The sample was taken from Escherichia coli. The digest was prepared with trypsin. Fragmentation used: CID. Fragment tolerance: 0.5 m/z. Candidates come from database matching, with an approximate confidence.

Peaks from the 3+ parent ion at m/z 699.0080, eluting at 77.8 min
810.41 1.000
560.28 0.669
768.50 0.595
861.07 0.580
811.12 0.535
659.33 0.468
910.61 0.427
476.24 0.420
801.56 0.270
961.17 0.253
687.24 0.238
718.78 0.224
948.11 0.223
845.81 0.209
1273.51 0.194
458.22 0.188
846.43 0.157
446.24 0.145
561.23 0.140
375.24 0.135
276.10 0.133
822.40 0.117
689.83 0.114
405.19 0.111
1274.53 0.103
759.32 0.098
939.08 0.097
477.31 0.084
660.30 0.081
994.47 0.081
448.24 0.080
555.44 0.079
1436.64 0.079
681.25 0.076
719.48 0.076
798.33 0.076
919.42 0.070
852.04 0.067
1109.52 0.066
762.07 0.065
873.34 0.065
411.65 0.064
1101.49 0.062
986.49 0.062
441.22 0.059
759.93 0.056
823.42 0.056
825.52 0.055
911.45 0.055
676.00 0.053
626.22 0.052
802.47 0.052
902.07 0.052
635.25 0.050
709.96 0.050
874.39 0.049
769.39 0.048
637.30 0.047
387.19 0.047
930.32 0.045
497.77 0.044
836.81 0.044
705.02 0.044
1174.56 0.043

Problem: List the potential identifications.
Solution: SIGFAPGDQLDGDYVNAVTR
P(correct): 0.99
Runners-up: none close

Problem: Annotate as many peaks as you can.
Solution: y(2)+ at 276.10; y(3)+ at 375.24; y(4)+ at 446.24; y(5)+ at 560.28; y(6)+ at 659.33; y(7)+ at 822.40; y(7)++ at 411.65; y(9)+ at 994.47; y(9)++ at 497.77; y(10)+ at 1109.52; y(12)++ at 676.00; y(14)++ at 762.07; y(15)++ at 810.41; y(16)++ at 845.81; y(18)++ at 948.11; b(4)+ at 405.19; b(5)+ at 476.24; b(9)+ at 873.34; b(10)+ at 986.49; b(11)+ at 1101.49; b(13)+ at 1273.51; b(13)++ at 637.30; b(14)+ at 1436.64; b(14)++ at 718.78; b(15)++ at 768.50; b(16)++ at 825.52; b(17)++ at 861.07; b(18)++ at 910.61; b(19)++ at 961.17; y(15)-H2O++ at 801.56; y(18)-H2O++ at 939.08; b(4)-H2O+ at 387.19; b(5)-H2O+ at 458.22; b(14)-H2O++ at 709.96; b(15)-H2O++ at 759.32; b(17)-H2O++ at 852.04; a(5)+ at 448.24; b(5)+ iso1 at 477.31; y(5)+ iso1 at 561.23; y(6)+ iso1 at 660.30; y(7)+ iso1 at 823.42; b(13)+ iso1 at 1274.53

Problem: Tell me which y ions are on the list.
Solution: y2, y3, y4, y5, y6, y7, y9, y10, y12, y14, y15, y16 and y18.